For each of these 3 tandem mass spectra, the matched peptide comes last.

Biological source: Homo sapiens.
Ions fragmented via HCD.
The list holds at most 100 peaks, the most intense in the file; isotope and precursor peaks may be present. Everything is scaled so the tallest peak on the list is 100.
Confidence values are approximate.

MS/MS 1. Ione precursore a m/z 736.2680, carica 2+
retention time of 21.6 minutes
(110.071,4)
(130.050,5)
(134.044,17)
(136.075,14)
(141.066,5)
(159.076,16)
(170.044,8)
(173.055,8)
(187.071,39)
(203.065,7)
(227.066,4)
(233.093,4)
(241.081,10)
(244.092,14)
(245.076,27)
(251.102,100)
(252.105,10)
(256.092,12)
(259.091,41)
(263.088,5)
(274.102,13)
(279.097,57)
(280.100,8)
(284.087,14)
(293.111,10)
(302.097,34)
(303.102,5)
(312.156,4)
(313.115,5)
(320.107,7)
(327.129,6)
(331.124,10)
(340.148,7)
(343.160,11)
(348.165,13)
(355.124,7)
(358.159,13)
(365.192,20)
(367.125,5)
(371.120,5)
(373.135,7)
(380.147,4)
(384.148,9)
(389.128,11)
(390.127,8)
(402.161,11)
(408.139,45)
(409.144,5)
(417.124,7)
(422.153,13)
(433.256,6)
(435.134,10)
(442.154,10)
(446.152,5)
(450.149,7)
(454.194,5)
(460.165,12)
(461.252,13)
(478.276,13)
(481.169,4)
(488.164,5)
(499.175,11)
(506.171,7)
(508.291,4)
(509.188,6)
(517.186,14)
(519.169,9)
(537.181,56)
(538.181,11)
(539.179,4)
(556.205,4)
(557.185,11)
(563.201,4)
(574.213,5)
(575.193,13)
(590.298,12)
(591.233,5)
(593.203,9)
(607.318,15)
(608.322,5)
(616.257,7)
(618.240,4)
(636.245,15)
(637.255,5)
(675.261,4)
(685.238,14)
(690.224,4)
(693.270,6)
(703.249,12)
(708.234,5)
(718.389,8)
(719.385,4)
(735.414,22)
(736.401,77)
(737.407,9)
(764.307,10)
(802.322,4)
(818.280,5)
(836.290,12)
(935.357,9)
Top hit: DYEEVGADSADGED, very high
Modified residues: none
Protein: Tubulin alpha-1C chain (TUBA1C, Q9BQE3)
Ion assignments: 134.044 y1, 136.075 Imm-Y, 141.066 SA-H2O internal, 159.076 SA internal, 173.055 DG internal, 187.071 AD internal, 203.065 DS internal, 241.081 EE-H2O internal, 244.092 GAD internal, 245.076 y2-H2O, 251.102 a2, 252.105 a2 M+1, 256.092 ADS-H2O internal, 259.091 EE internal, 263.088 y2, 274.102 ADS internal, 279.097 b2, 280.100 b2 M+1, 293.111 YE internal, 302.097 y3-H2O, 303.102 y3-H2O M+1, 320.107 y3, 331.124 GADS internal, 340.148 EEV-H2O internal, 343.160 VGAD internal, 358.159 EEV internal, 373.135 ADGE internal, 380.147 a3, 389.128 DSAD internal, 408.139 b3, 409.144 b3 M+1, 417.124 y4-H2O, 422.153 YEE internal, 435.134 y4, 488.164 y5-H2O, 506.171 y5, 509.188 a4, 519.169 b4-H2O, 537.181 b4, 538.181 b4 M+1, 539.179 b4 M+2, 575.193 y6-H2O, 593.203 y6, 618.240 b5-H2O, 636.245 b5, 675.261 b6-H2O, 690.224 y7-H2O, 693.270 b6, 708.234 y7, 764.307 b7, 818.280 y9-H2O, 836.290 y9, 935.357 y10

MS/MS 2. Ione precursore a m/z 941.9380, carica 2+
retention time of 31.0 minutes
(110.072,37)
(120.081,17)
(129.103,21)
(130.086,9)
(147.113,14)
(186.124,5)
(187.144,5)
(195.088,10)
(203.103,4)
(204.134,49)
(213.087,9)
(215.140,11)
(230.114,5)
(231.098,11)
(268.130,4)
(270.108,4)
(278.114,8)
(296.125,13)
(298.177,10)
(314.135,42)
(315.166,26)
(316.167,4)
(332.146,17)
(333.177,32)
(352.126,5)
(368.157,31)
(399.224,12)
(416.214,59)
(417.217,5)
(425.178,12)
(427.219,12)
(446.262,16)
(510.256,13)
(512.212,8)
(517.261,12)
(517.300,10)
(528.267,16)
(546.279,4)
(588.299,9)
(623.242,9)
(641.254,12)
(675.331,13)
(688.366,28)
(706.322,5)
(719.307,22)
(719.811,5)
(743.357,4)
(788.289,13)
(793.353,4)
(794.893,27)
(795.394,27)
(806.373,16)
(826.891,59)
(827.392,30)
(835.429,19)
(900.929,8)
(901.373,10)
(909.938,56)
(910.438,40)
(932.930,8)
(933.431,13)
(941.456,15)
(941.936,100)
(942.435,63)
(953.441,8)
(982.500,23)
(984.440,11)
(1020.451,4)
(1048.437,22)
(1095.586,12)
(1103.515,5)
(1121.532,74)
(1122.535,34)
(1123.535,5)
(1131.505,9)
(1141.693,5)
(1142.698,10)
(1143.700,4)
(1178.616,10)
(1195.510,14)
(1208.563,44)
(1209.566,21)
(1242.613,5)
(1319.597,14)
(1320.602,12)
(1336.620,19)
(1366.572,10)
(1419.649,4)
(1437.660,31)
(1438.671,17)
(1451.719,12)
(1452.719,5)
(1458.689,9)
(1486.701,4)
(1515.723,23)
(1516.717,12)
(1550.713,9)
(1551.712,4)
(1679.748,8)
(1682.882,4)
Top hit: ETTLTQSPAFMSATPGDK with an M+1 precursor, high
Modified residues: none
Protein: Immunoglobulin kappa variable 5-2 (IGKV5-2, P06315)
Ion assignments: 120.081 Imm-F, 129.103 y1-H2O, 130.086 y1-NH3, 147.113 y1, 203.103 a2, 213.087 b2-H2O, 231.098 b2, 270.108 PGD internal, 314.135 b3-H2O, 316.167 PAF internal, 332.146 b3, 416.214 y4, 417.217 y4 M+1, 427.219 b4-H2O, 517.261 y5, 528.267 b5-H2O, 546.279 b5, 588.299 y6, 675.331 y7, 743.357 b7-H2O, 806.373 y8, 932.930 parent-NH3++, 933.431 parent-NH3++ M+1, 941.456 parent++, 953.441 y9, 1103.515 y11-H2O, 1121.532 y11, 1122.535 y11 M+1, 1123.535 y11 M+2, 1208.563 y12, 1209.566 y12 M+1, 1319.597 y13-NH3, 1320.602 y13-NH3 M+1, 1336.620 y13, 1419.649 y14-H2O, 1437.660 y14, 1438.671 y14 M+1
Another precursor seems to contribute: TEHGSEM(ox)LFFGNAIEGK, 2+, precursor 941.94. Ions: 204.134 y2, 333.177 y3, 368.157 b3, 425.178 b4, 446.262 y4, 512.212 b5, 517.300 y5, 641.254 b6, 688.366 y7, 788.289 b7, 835.429 y8, 901.373 b8, 982.500 y9, 1048.437 b9, 1095.586 y10, 1195.510 b10, 1242.613 y11, 1366.572 b12, 1458.689 y13, 1515.723 y14, 1679.748 b15

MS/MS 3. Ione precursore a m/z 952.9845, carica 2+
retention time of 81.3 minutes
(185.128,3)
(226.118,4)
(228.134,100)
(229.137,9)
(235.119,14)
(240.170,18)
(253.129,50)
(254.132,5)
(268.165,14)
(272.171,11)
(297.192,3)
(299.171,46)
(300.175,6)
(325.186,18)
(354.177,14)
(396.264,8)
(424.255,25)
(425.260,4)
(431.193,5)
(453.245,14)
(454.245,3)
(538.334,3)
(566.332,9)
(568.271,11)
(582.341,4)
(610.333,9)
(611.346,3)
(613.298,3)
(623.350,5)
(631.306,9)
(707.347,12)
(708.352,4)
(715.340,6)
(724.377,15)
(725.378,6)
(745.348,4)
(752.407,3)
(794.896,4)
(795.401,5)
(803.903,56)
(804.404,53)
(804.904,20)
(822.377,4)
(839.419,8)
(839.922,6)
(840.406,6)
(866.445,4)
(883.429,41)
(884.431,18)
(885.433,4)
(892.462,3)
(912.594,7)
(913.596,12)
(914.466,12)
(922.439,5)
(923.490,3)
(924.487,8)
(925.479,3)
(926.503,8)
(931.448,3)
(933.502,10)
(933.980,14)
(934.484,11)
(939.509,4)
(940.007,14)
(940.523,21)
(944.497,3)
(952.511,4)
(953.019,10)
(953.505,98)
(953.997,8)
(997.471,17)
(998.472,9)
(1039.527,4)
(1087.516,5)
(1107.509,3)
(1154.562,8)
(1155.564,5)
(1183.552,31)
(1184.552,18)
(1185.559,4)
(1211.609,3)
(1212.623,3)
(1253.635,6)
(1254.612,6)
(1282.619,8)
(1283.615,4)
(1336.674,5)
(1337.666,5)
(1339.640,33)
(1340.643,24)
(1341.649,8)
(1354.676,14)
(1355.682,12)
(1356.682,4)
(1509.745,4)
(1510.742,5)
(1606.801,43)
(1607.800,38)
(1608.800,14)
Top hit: (carb)-IAAPGIGVWNPAFDVTPH, very high
Modified residues: carbamylation on the N-terminus
Protein: Methylthioribose-1-phosphate isomerase (MRI1, Q9BV20)
Ion assignments: 226.118 APG internal, 228.134 b2, 229.137 b2 M+1, 235.119 y2-H2O, 253.129 y2, 254.132 y2 M+1, 268.165 PGI internal, 299.171 b3, 300.175 b3 M+1, 325.186 PGIG internal, 354.177 y3, 424.255 PGIGV internal, 425.260 PGIGV internal M+1, 431.193 PAFD internal, 453.245 b5, 454.245 b5 M+1, 538.334 a6, 566.332 b6, 568.271 y5, 610.333 PGIGVW internal, 623.350 b7, 631.306 PAFDVT internal, 715.340 y6, 794.896 y15-H2O++, 795.401 y15-H2O++ M+1, 803.903 y15++, 804.404 y15++ M+1, 804.904 y15++ M+2, 839.419 y16++, 839.922 y16++ M+1, 883.429 y8, 884.431 y8 M+1, 885.433 y8 M+2, 997.471 y9, 998.472 y9 M+1, 1183.552 y10, 1184.552 y10 M+1, 1185.559 y10 M+2, 1282.619 y11, 1283.615 y11 M+1, 1339.640 y12, 1340.643 y12 M+1, 1341.649 y12 M+2, 1509.745 y14, 1510.742 y14 M+1, 1606.801 y15, 1607.800 y15 M+1, 1608.800 y15 M+2